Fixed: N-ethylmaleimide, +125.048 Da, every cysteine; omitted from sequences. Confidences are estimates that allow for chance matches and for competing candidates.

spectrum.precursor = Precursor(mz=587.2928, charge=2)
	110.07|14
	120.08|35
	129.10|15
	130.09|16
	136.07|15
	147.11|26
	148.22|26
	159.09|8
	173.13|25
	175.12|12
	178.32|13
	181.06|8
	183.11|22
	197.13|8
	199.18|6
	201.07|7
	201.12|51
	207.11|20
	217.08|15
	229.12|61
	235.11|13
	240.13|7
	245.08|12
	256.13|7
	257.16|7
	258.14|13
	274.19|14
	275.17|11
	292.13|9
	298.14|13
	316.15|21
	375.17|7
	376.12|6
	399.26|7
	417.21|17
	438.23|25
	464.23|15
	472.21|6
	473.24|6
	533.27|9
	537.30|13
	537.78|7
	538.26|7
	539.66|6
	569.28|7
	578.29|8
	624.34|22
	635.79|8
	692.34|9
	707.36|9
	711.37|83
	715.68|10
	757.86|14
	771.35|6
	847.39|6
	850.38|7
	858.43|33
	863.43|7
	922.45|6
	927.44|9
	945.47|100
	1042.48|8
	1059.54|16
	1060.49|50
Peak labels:
* 147.11 = y(1)
* 275.17 = y(2)
* 438.23 = y(3)
* 537.30 = y(4)
* 624.34 = y(5)
* 711.37 = y(6)
* 858.43 = y(7)
* 945.47 = y(8)
* 473.24 = y(8)^2+
* 1060.49 = y(9)
* 229.12 = b(2)
* 316.15 = b(3)
* 129.10 = y(1)-H2O
* 130.09 = y(1)-NH3
* 257.16 = y(2)-H2O
* 258.14 = y(2)-NH3
* 464.23 = y(8)-H2O^2+
* 1042.48 = y(9)-H2O
* 298.14 = b(3)-H2O
* 201.12 = a(2)
* 578.29 = precursor-H2O^2+
* 207.11 = int. SF-CO
* 235.11 = int. SF
* 292.13 = int. YQ
* 120.08 = imm. F
* 136.07 = imm. Y
Sequence: LDSFSSVYQK (prob. 0.99)
Monoisotopic mass: 1172.5714 Da
Share of listed intensity explained: 64%
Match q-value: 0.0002
Neutral mass: 1172.571 Da
Order not shown by the fragments: none

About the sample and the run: The study's record names Yarrowia lipolytica and Rhodotorula toruloides. Sample details: strain: IFO0880; material: cells; method: label-free data-dependent acquisition, Orbitrap Fusion Lumos. Proteins were cut into peptides with trypsin. Fragmentation technique: HCD.